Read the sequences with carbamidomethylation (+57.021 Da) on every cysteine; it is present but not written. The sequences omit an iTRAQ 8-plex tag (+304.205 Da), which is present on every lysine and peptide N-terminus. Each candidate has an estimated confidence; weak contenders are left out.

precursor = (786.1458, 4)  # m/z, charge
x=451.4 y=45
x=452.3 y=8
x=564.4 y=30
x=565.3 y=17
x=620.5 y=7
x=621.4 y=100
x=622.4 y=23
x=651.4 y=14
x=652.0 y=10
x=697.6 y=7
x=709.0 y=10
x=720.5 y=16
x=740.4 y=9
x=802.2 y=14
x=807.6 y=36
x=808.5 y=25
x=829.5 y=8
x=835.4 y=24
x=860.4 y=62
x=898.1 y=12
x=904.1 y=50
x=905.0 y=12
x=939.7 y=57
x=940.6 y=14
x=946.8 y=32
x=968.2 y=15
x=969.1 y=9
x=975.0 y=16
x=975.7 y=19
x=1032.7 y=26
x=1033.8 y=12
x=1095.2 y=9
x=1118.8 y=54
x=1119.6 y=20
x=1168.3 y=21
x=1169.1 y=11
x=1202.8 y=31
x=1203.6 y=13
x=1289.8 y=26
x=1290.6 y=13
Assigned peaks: 451.4 (y1) | 564.4 (y2) | 621.4 (y3) | 720.5 (y4) | 807.6 (y5) | 651.4 (b9²⁺) | 709.0 (b10²⁺) | 904.1 (b13²⁺) | 939.7 (b14²⁺) | 968.2 (b15²⁺) | 1032.7 (b16²⁺) | 1118.8 (b18²⁺) | 1168.3 (b19²⁺) | 1289.8 (b22²⁺) | 1202.8 (b8 or b20-H2O²⁺) | 452.3 (y1 isotope) | 622.4 (y3 isotope)
Best match: ANEPTHFTVDCTEAGEGDVSVGIK
Posterior probability: 0.99
Other possibilities: nothing close
Mods: only the fixed ones
Chemical formula: C120[13C]14H213N35[15N]2O47S
Monoisotopic mass: 3140.5546 Da
Precursor error: -0.2 ppm
Neutral mass: 3140.554 Da

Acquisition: Organism(s): Rattus rattus. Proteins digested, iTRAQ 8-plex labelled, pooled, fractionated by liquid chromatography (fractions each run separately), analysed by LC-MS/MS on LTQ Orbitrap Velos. Recorded for this sample: material: INS-1E insulinoma cells; strain: INS-1E. Cleaved with trypsin. Setup: LTQ Orbitrap Velos, CID. Fragments were measured at unit resolution, so match them within 0.5 m/z.